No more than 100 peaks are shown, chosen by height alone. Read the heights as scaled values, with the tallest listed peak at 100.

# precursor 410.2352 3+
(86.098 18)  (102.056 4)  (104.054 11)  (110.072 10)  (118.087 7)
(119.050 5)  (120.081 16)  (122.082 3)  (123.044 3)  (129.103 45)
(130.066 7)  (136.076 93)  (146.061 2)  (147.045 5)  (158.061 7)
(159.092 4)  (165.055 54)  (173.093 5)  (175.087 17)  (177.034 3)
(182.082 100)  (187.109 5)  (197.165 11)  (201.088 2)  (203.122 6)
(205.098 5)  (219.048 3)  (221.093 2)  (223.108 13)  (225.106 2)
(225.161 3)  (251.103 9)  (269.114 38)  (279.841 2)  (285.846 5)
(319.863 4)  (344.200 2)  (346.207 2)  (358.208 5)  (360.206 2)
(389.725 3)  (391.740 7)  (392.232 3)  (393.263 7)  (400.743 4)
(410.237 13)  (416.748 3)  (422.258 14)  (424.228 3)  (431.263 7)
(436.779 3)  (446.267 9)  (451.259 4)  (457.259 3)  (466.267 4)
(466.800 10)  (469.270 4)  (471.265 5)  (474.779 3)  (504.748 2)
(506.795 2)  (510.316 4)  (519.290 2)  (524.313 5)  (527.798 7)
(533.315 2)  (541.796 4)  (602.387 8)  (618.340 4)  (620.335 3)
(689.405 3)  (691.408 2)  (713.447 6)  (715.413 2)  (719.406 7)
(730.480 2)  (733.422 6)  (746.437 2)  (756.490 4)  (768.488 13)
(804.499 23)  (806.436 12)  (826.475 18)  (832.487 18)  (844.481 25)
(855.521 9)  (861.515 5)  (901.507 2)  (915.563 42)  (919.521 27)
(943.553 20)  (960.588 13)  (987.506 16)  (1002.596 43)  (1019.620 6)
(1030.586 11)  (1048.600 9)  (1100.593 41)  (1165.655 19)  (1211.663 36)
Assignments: 182.082 = y1, 269.114 = y2, 987.506 = y8, 1100.593 = y9, 602.387 = b5, 730.480 = b6, 861.515 = b7, 431.263 = b7²⁺, 960.588 = b8, 524.313 = b9²⁺, 251.103 = y2-H2O, 541.796 = y9-H2O²⁺, 225.161 = b2-NH3, 713.447 = b6-NH3, 844.481 = b7-NH3, 422.258 = b7-H2O²⁺, 943.553 = b8-NH3, 1030.586 = b9-NH3, 410.237 = prec³⁺, 187.109 = internal VS, 86.098 = imm(L/I), 104.054 = imm(M), 120.081 = imm(F), 136.076 = imm(Y)
Top candidate: KLFRGKMVSY
Assignment confidence: 0.99
Modifications: none
Formula: C57H93N15O13S
Intensity explained: 42%
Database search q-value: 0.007
Source protein: Ubiquitin carboxyl-terminal hydrolase 7 (USP7, Q93009)
Protein positions: 322-331
Taxon: Homo sapiens
Measured neutral mass: 1227.684 Da

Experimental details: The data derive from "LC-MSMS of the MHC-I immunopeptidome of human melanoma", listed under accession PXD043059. The sample was obtained from Homo sapiens. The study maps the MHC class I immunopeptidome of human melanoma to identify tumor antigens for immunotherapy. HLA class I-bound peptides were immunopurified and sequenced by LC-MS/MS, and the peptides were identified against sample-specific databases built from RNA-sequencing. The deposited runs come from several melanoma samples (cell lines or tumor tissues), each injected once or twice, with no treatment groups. Sample conditions: extract: MHC class I immunoprecipitated peptides. No protease was used to prepare these peptides. MS/MS acquired on orbitrap.